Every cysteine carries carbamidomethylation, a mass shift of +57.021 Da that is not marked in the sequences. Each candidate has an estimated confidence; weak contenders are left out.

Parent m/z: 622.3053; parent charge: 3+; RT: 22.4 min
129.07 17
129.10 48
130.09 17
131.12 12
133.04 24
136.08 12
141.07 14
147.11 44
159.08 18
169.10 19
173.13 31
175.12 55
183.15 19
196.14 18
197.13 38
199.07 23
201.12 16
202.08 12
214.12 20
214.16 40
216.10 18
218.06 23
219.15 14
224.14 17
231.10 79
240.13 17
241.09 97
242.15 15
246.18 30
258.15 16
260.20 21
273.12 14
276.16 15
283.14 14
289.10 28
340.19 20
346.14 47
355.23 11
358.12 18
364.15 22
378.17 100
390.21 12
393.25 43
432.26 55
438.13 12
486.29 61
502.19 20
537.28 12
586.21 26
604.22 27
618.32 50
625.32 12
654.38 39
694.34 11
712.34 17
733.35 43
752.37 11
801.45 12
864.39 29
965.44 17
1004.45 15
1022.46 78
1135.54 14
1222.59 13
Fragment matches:
175.12,y1
432.26,y3
618.32,y5
733.35,y6
864.39,y7
965.44,y8
1022.46,y9
1135.54,y10
1222.59,y11
242.15,b2
355.23,b3
1004.45,y9-H2O
224.14,b2-H2O
625.32,b6-H2O
712.34,b7-H2O
214.16,a2
216.10,int(GAS)
240.13,int(SIG-H2O)
258.15,int(SIG)
289.10,int(CGA)
133.04,imm C(cam)
Best hit: QLLCGASIGTMDADKER
Confidence: almost certain
PTMs: only the fixed ones
Molecular formula: C75H129N23O28S2
Calculated monoisotopic mass: 1863.8819 Da
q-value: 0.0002
Species: Saccharomyces cerevisiae
Measured neutral mass: 1863.894 Da

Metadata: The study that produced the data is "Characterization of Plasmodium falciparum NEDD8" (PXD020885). Derived from Saccharomyces cerevisiae. The sample: strain: BY4741; material: anti-HA immunoprecipitate of cell lysate; genotype: rub1 deletion expressing HA-tagged P. falciparum NEDD8; treatment: anti-HA immunoprecipitation; medium: YPD; extract: in-gel tryptic digest. Peptides were produced with trypsin as the protease. Acquisition: HCD on Q Exactive HF.